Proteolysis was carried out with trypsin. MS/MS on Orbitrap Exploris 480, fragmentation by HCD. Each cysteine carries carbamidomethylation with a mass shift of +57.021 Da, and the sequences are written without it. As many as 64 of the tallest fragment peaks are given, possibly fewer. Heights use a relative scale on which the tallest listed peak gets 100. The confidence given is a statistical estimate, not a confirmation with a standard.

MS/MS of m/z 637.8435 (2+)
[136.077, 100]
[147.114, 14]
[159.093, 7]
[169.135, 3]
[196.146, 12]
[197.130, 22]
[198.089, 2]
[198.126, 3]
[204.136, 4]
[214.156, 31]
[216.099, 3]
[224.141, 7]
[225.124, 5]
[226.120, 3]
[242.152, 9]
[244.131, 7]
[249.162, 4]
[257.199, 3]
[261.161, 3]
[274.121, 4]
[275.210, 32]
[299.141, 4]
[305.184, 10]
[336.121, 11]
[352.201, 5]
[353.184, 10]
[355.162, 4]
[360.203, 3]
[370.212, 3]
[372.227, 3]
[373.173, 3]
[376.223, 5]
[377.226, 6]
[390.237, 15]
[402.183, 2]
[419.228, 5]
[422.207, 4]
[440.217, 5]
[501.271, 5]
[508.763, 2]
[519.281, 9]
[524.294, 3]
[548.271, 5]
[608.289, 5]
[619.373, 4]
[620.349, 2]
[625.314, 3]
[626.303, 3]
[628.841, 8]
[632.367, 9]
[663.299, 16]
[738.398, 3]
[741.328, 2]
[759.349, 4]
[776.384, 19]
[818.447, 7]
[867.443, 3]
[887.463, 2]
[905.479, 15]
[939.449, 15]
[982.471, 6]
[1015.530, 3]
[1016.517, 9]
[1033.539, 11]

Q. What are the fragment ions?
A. 147.114: y1 | 275.210: y2 | 390.237: y3 | 519.281: y4 | 632.367: y5 | 818.447: y6 | 905.479: y7 | 1033.539: y8 | 242.152: b2 | 370.212: b3 | 257.199: y2-H2O | 372.227: y3-H2O | 501.271: y4-H2O | 887.463: y7-H2O | 1015.530: y8-H2O | 1016.517: y8-NH3 | 508.763: y8-NH3²⁺ | 224.141: b2-H2O | 225.124: b2-NH3 | 352.201: b3-H2O | 353.184: b3-NH3 | 440.217: b4-NH3 | 625.314: b5-H2O | 626.303: b5-NH3 | 738.398: b6-H2O | 867.443: b7-H2O | 982.471: b8-H2O | 214.156: a2 | 628.841: p-H2O²⁺ | 198.089: internal-QS-H2O | 216.099: internal-QS | 244.131: internal-N[+0.9840]K | 274.121: internal-SW | 355.162: internal-EN[+0.9840]K-H2O | 373.173: internal-EN[+0.9840]K | 402.183: internal-QSW | 159.093: immonium W

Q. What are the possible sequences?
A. QIQSWIEN[+0.9840]KK
How sure: 99%
Runners-up: nothing close

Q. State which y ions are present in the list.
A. y1, y2, y3, y4, y5, y6, y7 and y8.

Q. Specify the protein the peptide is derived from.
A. Vitellogenin (VG, Q27309), residues 516 to 525; it is shared, with other genes numbering 1.

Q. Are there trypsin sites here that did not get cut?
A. After K9; 1 in total.